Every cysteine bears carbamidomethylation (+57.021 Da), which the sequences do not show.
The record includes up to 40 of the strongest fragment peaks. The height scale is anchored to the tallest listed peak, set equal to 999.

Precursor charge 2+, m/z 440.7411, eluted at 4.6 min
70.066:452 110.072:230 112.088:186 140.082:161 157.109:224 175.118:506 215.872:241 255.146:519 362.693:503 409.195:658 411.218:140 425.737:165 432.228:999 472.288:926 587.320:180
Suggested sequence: RHDISPR
Posterior probability: 0.99
PTMs: none
Molecular formula: C36H61N15O11
Calculated mass: 879.4675 Da
Intensity explained: 88%
Bond coverage: 4 of 6
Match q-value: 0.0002
Protein match: ABC transport system glutamine-binding protein (FRAAL3079, Q0RL82)
Organism: Frankia alni
Peak labels:
70.066 452 imm. P
110.072 230 imm. H
112.088 186 imm. R-NH3
140.082 161 ?
157.109 224 y1-H2O
175.118 506 y1
215.872 241 ?
255.146 519 y2-NH3
362.693 503 y6++
409.195 658 b3
411.218 140 ?
425.737 165 ?
432.228 999 prec-NH3++
472.288 926 y4
587.320 180 y5

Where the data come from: Sampled organism(s): Frankia alni ACN14a. Recorded for this sample: strain: ACN14a. The protease used was trypsin. Data acquired on Q Exactive.